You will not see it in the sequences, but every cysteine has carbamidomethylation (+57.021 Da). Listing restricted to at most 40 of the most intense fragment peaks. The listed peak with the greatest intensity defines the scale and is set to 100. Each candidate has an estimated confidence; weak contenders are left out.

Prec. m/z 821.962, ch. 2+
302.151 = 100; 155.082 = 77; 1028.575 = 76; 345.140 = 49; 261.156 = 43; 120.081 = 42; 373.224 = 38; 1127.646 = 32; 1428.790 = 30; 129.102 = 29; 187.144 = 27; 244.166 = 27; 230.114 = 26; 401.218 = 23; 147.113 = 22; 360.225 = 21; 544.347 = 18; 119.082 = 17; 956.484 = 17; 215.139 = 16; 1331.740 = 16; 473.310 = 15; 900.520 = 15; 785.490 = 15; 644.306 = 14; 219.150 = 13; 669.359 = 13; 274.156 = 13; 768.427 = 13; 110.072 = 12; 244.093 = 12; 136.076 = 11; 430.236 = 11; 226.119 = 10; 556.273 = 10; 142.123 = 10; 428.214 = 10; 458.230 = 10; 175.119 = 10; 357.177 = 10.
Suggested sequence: ITPGFVGADLQALVNK [99%]
Backbone bonds with an ion: 11 of 15
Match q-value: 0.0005
Specificity: one end was not made by the enzyme
Order not shown by the fragments: I1-T2, G4-F5, G7-A8, L10-Q11
Assigned peaks:
147.113  y1+
261.156  y2+
360.225  y3+
473.310  y4+
544.347  y5+
785.490  y7+
900.520  y8+
1028.575  y10+
1127.646  y11+
1331.740  y13+
1428.790  y14+
215.139  b2+
129.102  y1-H2O+
187.144  a2+
244.093  GAD internal
302.151  PGF internal
357.177  DLQ internal
401.218  PGFV internal
428.214  ADLQ internal
120.081  Imm-F

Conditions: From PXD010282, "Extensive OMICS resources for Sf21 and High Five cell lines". Species listed for the study: Spodoptera frugiperda and Trichoplusia ni. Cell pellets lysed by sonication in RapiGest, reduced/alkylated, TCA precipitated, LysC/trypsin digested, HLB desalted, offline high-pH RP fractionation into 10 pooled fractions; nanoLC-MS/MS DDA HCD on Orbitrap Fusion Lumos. Experimental condition: strain: Sf21; material: cells; extract: tryptic peptides, high pH reversed-phase prefractionated; method: MaxQuant Andromeda peak list, HCD FTMS. Cleavage enzyme: trypsin. Peaks come from MaxQuant's processed lists, in which most multiply charged fragments are given as 1+.